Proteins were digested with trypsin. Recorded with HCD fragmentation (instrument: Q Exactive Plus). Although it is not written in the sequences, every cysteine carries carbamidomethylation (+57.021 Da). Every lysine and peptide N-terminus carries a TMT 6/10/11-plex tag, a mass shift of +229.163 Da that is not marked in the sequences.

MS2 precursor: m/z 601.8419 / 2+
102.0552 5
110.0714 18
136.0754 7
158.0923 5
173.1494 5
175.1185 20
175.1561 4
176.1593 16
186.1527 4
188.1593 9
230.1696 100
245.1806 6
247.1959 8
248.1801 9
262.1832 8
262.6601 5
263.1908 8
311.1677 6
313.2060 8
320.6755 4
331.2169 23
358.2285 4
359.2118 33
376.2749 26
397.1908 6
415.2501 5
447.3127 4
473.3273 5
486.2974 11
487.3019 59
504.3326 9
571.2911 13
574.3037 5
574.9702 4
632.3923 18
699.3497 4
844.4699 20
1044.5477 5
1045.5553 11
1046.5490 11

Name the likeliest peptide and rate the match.
EPDGAGAK [almost certain, 99%]

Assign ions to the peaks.
230.1696  tag ion
487.3019  y3-NH3
359.2118  b1
376.2749  y1
331.2169  a1
844.4699  y7
632.3923  y5
571.2911  b3
504.3326  y3
102.0552  immonium E
447.3127  y2
699.3497  b5

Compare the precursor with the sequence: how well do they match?
The error is -1.3 ppm relative to the theoretical m/z of 601.8427.

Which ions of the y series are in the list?
y1, y2, y3, y5 and y7.

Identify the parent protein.
Diacylglycerol kinase zeta (Dgkz, Q80UP3), residues 698 to 705.